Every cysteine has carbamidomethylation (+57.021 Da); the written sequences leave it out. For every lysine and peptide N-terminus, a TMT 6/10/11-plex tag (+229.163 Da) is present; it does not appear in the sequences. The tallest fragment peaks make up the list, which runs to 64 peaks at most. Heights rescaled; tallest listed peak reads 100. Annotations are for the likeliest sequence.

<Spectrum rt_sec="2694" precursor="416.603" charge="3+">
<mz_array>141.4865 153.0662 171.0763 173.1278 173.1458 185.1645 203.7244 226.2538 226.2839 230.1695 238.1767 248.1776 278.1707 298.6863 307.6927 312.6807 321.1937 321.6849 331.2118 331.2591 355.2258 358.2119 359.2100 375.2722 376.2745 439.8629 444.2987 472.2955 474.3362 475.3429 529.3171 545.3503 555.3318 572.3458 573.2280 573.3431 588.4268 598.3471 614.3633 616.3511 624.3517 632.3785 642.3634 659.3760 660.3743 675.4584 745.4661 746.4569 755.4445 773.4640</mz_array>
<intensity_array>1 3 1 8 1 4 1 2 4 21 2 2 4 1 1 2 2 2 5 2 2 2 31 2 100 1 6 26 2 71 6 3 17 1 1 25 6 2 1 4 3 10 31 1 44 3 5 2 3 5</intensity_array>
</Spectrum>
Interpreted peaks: {"376.2745": "y1 +K", "475.3429": "y2 +V", "238.1767": "y2++", "588.4268": "y3 +L", "675.4584": "y4 +S", "359.2100": "b1 +E", "472.2955": "b2 +L", "573.3431": "b3 +T", "660.3743": "b4 +S", "773.4640": "b5 +L", "555.3318": "b3-H2O", "642.3634": "b4-H2O", "755.4445": "b5-H2O", "444.2987": "a2", "545.3503": "a3", "632.3785": "a4", "745.4661": "a5", "230.1695": "tag ion"}
Top hit: ELTSLVK (prob. 98%)
PTMs: only the fixed ones; Elemental formula: C51[13C]8H104N10[15N]2O16; Cleavages seen: 6 of 6; Order taken from the database: none

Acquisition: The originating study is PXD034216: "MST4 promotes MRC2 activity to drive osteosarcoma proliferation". The sample derives from Homo sapiens. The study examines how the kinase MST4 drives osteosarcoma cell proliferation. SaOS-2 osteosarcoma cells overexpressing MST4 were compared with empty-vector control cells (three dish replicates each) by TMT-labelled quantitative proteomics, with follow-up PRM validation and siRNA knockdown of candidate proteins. The sample: strain: SaOS-2; material: osteosarcoma cells; tmt mix: MST4 overexpression and empty vector control, three replicates each. Enzyme used for proteolysis: trypsin. Peptides were fragmented with HCD and the spectra were recorded on Orbitrap Fusion.